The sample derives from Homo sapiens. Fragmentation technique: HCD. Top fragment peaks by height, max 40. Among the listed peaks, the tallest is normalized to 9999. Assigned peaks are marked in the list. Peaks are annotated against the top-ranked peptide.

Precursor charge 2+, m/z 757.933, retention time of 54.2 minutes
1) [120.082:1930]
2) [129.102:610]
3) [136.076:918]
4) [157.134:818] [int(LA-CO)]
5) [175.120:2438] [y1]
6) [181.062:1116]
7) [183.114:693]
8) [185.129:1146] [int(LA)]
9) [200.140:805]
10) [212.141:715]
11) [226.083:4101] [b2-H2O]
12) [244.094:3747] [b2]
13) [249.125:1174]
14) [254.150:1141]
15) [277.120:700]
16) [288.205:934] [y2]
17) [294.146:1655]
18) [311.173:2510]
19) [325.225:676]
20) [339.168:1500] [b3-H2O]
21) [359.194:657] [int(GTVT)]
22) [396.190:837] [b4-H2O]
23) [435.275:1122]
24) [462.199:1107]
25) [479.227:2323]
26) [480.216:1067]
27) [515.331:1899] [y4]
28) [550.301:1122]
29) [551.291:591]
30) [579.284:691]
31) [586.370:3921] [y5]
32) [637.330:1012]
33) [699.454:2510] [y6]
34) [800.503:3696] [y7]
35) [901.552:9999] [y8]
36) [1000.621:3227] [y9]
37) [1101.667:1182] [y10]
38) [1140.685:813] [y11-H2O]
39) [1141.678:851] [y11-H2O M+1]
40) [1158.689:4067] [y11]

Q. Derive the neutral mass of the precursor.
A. Take the m/z, subtract 1.00728, multiply what remains by 2, and you get 1513.851 Da.

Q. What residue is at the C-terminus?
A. R (arginine).

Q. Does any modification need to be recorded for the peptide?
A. None.

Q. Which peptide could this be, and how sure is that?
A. ENIGTVTTLANILR (very strong)

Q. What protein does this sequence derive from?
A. Phospholipase B1, membrane-associated (PLB1, Q6P1J6), residues 432 to 445.

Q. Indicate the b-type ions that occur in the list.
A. b2.